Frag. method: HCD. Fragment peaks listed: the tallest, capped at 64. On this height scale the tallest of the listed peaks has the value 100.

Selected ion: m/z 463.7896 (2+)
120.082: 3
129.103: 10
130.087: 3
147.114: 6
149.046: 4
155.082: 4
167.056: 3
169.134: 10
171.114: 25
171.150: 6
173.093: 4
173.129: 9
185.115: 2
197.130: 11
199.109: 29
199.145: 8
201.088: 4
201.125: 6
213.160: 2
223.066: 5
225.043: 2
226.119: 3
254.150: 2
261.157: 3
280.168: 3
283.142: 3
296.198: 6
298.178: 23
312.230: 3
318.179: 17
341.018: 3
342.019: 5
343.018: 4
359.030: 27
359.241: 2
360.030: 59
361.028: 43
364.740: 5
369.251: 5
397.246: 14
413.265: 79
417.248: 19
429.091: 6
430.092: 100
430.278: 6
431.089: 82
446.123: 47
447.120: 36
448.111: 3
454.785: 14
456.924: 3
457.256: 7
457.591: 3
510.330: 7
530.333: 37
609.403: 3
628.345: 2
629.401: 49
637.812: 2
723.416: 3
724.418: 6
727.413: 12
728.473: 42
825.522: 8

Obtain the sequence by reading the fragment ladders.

Precursor neutral mass is 925.565 Da (m/z 463.7896, charge state 2+).

y series, C-terminal residue first, counted from water plus a proton (19.018):
y1 147.114: +128.096 = K
y2 261.157: +114.043 = N
y3 318.179: +57.022 = G
y4 417.248: +99.069 = V
y5 530.333: +113.085 = L/I
y6 629.401: +99.068 = V
y7 728.473: +99.072 = V
y8 825.522: +97.049 = P
Last y ion to whole peptide (MH+): 101.05 = T

For the b series, read from the N-terminus and start from a proton (1.007):
b2 199.109: +198.102 = a gap consistent with P + T
b3 298.178: +99.069 = V
b4 397.246: +99.068 = V
b5 510.330: +113.084 = L/I
b6 609.403: +99.073 = V
Delta mass, final b ion to full peptide (MH+ minus water): 299.16 = a gap consistent with L/I + W

The peptide in the match is TPVVLVGNK, at 925.560 Da by calculation. These steps cannot tell L from I.

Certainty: 99%
Annotation: 129.103 [y1-H2O], 130.087 [y1-NH3], 147.114 [y1], 171.114 [a2], 199.109 [b2], 261.157 [y2], 280.168 [b3-H2O], 296.198 [PVV internal], 298.178 [b3], 312.230 [VVL internal], 318.179 [y3], 364.740 [y7^2+], 369.251 [a4], 397.246 [b4], 413.265 [y8^2+], 417.248 [y4], 454.785 [prec-H2O^2+], 510.330 [b5], 530.333 [y5], 609.403 [b6], 629.401 [y6], 728.473 [y7], 825.522 [y8]